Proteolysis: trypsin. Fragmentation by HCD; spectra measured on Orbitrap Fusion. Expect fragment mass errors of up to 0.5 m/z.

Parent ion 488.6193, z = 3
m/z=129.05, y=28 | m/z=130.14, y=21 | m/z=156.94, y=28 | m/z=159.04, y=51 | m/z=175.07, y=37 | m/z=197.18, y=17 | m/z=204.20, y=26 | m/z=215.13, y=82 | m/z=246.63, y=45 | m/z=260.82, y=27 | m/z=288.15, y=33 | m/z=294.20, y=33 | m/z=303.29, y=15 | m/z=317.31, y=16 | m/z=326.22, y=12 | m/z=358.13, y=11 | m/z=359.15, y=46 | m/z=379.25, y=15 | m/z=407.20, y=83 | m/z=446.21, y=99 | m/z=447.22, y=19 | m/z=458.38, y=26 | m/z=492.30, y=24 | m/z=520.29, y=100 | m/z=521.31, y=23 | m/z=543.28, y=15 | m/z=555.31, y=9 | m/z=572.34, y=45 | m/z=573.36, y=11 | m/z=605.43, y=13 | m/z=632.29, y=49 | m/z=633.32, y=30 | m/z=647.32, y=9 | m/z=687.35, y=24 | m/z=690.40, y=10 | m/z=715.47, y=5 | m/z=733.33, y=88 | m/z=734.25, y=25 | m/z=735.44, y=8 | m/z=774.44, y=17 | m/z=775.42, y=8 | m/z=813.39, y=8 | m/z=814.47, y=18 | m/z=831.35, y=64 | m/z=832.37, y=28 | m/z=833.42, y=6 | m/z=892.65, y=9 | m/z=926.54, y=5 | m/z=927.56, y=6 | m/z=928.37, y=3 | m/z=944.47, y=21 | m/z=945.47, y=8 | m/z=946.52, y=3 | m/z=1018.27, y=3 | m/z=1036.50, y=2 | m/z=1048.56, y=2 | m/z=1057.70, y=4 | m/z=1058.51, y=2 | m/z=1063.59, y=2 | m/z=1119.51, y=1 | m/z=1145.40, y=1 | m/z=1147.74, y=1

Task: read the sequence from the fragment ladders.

Precursor m/z 488.6193, charge 3+, neutral mass 1462.836 Da.

Here is the y series, read from the C-terminus and starting from water plus a proton (19.018):
y1 175.07: +156.05 = R
y2 288.15: +113.08 = L/I
y4 458.38: +170.23 = a gap that could be A + V, or G + L/I
y5 572.34: +113.96 = N
y6 687.35: +115.01 = D
y7 774.44: +87.09 = S
y8 831.35: +56.91 = G
y9 944.47: +113.12 = L/I
y10 1057.70: +113.23 = L/I
Last y ion to whole peptide (MH+): 406.14 = a gap, not read here

b ions read from the N-terminal end; the starting point is a proton (1.007):
b2 294.20: +293.19 = a gap that could be H + R
b3 407.20: +113.00 = L/I
b4 520.29: +113.09 = L/I
b6 690.40: +170.11 = a gap that could be A + V, or G + L/I
b 1063.59: +373.19 = a gap, not read here
Final b -> MH+ less water: 382.24 = a gap, not read here

Between the cleavages of b 1063.59 and y 458.38, by the precursor mass: 57.12 = G
Between the cleavages of b 1063.59 and y 288.15, by the precursor mass: 113.11 = L/I

So far the sequence reads [293.19]LLLGSDNGLLR, with masses in place of the unread parts. L = Leu or Ile.

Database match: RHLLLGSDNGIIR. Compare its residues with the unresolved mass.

RH weighs 293.160, for the gap of 293.19.
Total: 1462.837 Da calculated, 1462.836 Da from the precursor.

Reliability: near certain
Assignments: 520.29 [b_4]; 407.20 [b_3]; 831.35 [y_8]; 572.34 [y_5]; 175.07 [y_1]; 294.20 [b_2]; 288.15 [y_2]; 832.37 [y_8 isotope]; 129.05 [a_1]; 260.82 [b_4 2+]; 458.38 [y_4]; 204.20 [b_3 2+]; 492.30 [a_4]; 687.35 [y_6]; 521.31 [b_4 isotope]; 944.47 [y_9]; 774.44 [y_7]; 317.31 [b_5 2+]; 379.25 [a_3]; 605.43 [a_5]; 573.36 [y_5 isotope]; 690.40 [b_6]; 555.31 [y_5-NH3]; 813.39 [y_8-H2O]; 945.47 [y_9 isotope]; 775.42 [y_7 isotope]; 926.54 [y_9-H2O]; 1057.70 [y_10]; 1058.51 [y_10 isotope]; 1063.59 [b_10]